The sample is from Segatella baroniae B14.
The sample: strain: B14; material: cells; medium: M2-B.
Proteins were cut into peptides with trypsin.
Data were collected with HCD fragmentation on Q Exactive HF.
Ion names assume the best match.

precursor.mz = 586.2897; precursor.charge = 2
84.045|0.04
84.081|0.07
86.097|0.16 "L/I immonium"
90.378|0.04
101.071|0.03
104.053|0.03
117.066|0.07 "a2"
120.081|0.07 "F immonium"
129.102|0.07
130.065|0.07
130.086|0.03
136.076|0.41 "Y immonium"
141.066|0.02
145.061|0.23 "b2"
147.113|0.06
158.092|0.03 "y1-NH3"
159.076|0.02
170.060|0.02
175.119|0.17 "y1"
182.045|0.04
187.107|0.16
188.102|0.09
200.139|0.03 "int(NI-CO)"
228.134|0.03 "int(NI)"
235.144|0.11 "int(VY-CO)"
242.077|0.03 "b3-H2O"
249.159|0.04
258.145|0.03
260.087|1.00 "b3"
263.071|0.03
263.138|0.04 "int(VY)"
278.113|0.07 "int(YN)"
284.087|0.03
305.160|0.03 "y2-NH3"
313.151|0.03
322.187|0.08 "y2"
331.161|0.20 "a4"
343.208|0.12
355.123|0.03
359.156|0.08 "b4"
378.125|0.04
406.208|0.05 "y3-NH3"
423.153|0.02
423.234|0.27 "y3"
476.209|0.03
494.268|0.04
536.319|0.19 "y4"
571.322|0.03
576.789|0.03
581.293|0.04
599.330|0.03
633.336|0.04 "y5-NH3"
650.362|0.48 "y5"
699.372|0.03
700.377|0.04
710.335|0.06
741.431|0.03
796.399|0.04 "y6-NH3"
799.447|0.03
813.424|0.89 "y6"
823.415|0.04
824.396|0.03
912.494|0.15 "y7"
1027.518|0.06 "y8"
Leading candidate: SGDVYNITFR
Confidence: 99%
Chemical formula: C52H78N14O17
Monoisotopic mass: 1170.5669 Da
Matched intensity: 76%
Bonds covered: 8 of 9
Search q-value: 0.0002
Source protein: Glycoside hydrolase, family 28 (PBR_0128, D8DXU3)
Species: Segatella baroniae